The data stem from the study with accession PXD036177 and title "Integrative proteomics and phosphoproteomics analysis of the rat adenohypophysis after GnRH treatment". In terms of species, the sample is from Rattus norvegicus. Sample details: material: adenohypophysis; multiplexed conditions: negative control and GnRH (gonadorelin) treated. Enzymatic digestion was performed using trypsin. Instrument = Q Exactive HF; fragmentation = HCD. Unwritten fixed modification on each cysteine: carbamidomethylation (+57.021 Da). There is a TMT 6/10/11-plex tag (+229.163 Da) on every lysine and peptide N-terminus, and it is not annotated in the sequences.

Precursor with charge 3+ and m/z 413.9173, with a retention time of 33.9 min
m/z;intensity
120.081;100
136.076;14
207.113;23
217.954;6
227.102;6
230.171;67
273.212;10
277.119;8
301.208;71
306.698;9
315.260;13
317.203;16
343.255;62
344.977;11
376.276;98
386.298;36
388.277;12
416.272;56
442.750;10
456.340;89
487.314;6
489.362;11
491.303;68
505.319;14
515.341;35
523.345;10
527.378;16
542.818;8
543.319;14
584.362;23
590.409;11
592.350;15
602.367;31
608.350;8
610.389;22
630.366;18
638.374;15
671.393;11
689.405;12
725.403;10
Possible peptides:
#1 SVVSFDK, 99%
Modified residues: only the fixed ones
Chemical formula: C51[13C]8H96N10[15N]2O16
Mass error: +2.0 ppm
Explained intensity: 49%
Bond coverage: 6 of 6
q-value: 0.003
Protein match: Scaffold attachment factor B1 (Safb, O88453)
Residues: 623-629
Observed mass: 1238.730 Da
Residues whose order the peaks leave open: none
Annotated peaks:
376.276  y1 +K
491.303  y2 +D
638.374  y3 +F
725.403  y4 +S
317.203  b1 +S
416.272  b2 +V
515.341  b3 +V
602.367  b4 +S
584.362  b4-H2O
388.277  a2
120.081  imm. F
230.171  whole tag